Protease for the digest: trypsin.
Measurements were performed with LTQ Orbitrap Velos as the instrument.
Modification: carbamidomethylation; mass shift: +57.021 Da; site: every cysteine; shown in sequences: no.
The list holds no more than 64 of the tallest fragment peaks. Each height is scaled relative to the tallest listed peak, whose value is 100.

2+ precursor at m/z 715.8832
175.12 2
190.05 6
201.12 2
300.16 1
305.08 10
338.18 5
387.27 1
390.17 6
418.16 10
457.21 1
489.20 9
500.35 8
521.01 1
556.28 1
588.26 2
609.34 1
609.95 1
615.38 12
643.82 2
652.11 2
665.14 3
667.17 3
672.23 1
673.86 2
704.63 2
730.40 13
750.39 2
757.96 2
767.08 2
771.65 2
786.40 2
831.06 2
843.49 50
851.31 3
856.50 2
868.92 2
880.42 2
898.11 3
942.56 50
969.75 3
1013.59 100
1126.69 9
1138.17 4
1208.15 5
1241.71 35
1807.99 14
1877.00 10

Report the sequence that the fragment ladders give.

A neutral mass of 1429.752 Da follows from the precursor at m/z 715.8832 with charge 2+.

y ladder from the C-terminus, baseline water + proton = 19.018:
y1 175.12: +156.10 = R
y3 387.27: +212.15 = a gap, perhaps L/I + V
y4 500.35: +113.08 = L/I
y5 615.38: +115.03 = D
y6 730.40: +115.02 = D
y7 843.49: +113.09 = L/I
y8 942.56: +99.07 = V
y9 1013.59: +71.03 = A
y10 1126.69: +113.10 = L/I
y11 1241.71: +115.02 = D
Spacing between the final y ion and MH+: 189.05 = M(+15.99) with the terminal +42.01

We read the b series from the N-terminus, starting from a proton (1.007):
b1 190.05: +189.04 = M(+15.99) with the terminal +42.01
b2 305.08: +115.03 = D
b3 418.16: +113.08 = L/I
b4 489.20: +71.04 = A
b5 588.26: +99.06 = V

From these steps alone: [Acetyl]-M[Oxidation]DLAVLDDL[212.15 Da]R. Any L could be I.

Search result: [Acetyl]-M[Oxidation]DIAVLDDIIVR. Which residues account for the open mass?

Gap 212.15 -> IV (212.152)
Total: 1429.749 Da calculated, 1429.752 Da from the precursor.

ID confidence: very high, 99%
Peak labels: y(9) = 1013.59, y(7) = 843.49, y(8) = 942.56, y(11) = 1241.71, y(6) = 730.40, y(5) = 615.38, b(3) = 418.16, b(2) = 305.08, b(4) = 489.20, y(10) = 1126.69, y(4) = 500.35, b(1) = 190.05, a(3) = 390.17, b(5) = 588.26, y(1) = 175.12, y(3) = 387.27, int. DIA = 300.16